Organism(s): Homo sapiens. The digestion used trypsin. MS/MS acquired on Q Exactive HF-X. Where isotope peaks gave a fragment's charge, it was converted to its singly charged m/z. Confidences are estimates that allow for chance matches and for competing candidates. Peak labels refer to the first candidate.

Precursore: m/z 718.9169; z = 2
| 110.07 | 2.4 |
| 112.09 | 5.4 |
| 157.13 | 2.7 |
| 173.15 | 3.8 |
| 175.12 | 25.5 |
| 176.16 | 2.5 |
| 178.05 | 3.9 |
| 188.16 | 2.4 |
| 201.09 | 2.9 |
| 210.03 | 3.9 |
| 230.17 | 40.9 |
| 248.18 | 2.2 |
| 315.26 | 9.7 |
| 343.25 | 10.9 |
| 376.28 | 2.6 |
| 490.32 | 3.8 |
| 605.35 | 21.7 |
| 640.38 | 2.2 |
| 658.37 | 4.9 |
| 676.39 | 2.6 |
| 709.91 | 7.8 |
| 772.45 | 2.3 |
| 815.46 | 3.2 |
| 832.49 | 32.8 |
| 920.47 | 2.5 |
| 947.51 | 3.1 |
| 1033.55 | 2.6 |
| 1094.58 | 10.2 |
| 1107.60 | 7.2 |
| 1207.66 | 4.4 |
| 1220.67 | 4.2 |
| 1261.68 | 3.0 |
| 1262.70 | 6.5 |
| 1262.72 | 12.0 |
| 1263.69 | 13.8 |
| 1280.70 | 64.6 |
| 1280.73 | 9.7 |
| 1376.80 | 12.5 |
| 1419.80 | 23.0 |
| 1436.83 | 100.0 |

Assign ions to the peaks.
y1 +R = 175.12; y5 = 832.49; y6 +D = 947.51; y7 +F = 1094.58; b1 +[TMT6plex]-L = 343.25; b2 +F = 490.32; b3 +D = 605.35; b4 +A = 676.39; b7 +NK[TMT6plex]D = 1262.72; y5-17 = 815.46; b4-18 = 658.37; a1 = 315.26; precursor-18^2 = 709.91; precursor = 1436.83; Imm-R-17 = 112.09; whole tag = 230.17

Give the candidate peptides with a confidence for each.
{"[TMT6plex]-LFDANK[TMT6plex]DR": "98%"}

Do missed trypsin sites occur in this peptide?
Count: 1. Location: after K6.

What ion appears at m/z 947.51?
m/z 947.51: y6, the last 6 residues (DANKDR), charge 1+.

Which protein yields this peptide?
Glucose-6-phosphate isomerase (GPI, P06744), residues 29 to 36.